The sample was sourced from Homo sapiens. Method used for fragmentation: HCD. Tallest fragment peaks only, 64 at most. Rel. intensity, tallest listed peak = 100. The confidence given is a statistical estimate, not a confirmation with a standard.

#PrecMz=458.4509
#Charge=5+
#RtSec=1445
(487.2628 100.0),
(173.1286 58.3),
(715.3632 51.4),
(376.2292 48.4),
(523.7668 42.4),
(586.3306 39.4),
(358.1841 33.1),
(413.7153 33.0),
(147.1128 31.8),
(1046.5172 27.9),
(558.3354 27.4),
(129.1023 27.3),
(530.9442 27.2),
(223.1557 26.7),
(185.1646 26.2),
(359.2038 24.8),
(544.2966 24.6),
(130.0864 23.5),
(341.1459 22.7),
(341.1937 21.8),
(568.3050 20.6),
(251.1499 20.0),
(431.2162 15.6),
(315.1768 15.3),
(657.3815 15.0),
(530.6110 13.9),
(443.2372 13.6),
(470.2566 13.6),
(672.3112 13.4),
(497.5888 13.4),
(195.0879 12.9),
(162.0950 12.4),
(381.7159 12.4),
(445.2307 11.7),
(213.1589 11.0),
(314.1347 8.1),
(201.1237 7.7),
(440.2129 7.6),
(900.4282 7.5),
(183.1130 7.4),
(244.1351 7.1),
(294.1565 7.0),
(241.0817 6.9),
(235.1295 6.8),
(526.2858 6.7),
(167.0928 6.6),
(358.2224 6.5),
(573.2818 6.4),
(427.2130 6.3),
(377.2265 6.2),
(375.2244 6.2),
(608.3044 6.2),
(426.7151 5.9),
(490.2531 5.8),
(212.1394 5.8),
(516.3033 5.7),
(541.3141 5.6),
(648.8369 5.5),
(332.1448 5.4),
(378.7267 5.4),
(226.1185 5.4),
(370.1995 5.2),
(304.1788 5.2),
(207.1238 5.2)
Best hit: RTTQVLVGHHIPPHPQDVEK, probability 99%
Modified residues: none
Molecular formula: C101H162N32O29
Calculated mass: 2287.2185 Da
Mass error: -0.2 ppm
Matched intensity: 66%
Cleavages seen: 12 of 19
Observed mass: 2287.218 Da
What each peak is: y1+ = 147.1128, y3+ = 375.2244, y4+ = 490.2531, y6+ = 715.3632, y6++ = 358.1841, y7++ = 426.7151, y9+ = 1046.5172, y9++ = 523.7668, y11++ = 648.8369, y13+++ = 497.5888, y14+++ = 530.6110, y15+++ = 568.3050, b3+ = 359.2038, b4+ = 487.2628, b4++ = 244.1351, b5+ = 586.3306, y1-H2O+ = 129.1023, y1-NH3+ = 130.0864, b3-H2O+ = 341.1937, b4-H2O++ = 235.1295, a5+ = 558.3354, GH-CO internal = 167.0928, VL-CO internal = 185.1646, GH internal = 195.0879, VL internal = 213.1589, HI-CO internal = 223.1557, PQ internal = 226.1185, HI internal = 251.1499, VGH internal = 294.1565, GHH internal = 332.1448, PQD internal = 341.1459, VGHH internal = 431.2162, PQDV internal = 440.2129, GHHI internal = 445.2307, PPHPQD internal = 672.3112, y7++ 13C = 427.2130